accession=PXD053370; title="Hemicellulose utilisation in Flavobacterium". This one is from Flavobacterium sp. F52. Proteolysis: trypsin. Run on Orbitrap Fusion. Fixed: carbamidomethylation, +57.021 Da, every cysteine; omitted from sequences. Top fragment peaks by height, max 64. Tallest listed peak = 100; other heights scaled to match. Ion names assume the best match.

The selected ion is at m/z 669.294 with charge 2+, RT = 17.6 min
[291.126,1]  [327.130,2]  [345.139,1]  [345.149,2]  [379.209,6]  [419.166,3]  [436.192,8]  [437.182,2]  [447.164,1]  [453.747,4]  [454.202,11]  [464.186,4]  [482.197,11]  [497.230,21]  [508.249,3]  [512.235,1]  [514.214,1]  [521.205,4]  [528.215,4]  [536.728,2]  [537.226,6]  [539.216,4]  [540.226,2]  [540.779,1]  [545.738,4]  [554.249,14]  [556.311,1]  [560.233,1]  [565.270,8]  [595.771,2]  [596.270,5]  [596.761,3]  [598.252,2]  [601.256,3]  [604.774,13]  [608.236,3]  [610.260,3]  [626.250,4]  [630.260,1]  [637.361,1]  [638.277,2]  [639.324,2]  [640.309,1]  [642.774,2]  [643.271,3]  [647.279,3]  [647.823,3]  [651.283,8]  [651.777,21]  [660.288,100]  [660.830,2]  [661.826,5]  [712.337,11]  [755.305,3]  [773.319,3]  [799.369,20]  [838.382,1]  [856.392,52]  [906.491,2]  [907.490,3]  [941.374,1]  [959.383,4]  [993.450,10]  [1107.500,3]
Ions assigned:
379.21,y3
508.25,y4
565.27,y5
712.34,y6
799.37,y7
856.39,y8
993.45,y9
497.23,y9++
1107.50,y10
554.25,y10++
604.77,y11++
345.14,b3
482.20,b4
539.22,b5
626.25,b6
773.32,b7
959.38,b9
838.38,y8-H2O
545.74,y10-NH3++
595.77,y11-H2O++
327.13,b3-H2O
464.19,b4-H2O
521.21,b5-H2O
608.24,b6-H2O
755.31,b7-H2O
941.37,b9-H2O
454.20,a4
598.25,a6
660.29,precursor-H2O++
Likeliest peptide: ETNHGSFGEGFR (99%)
Modifications: none
Chemical formula: C57H80N18O20
Calculated mass: 1336.5796 Da
Share of listed intensity explained: 74%
Cleavages seen: 9 of 11
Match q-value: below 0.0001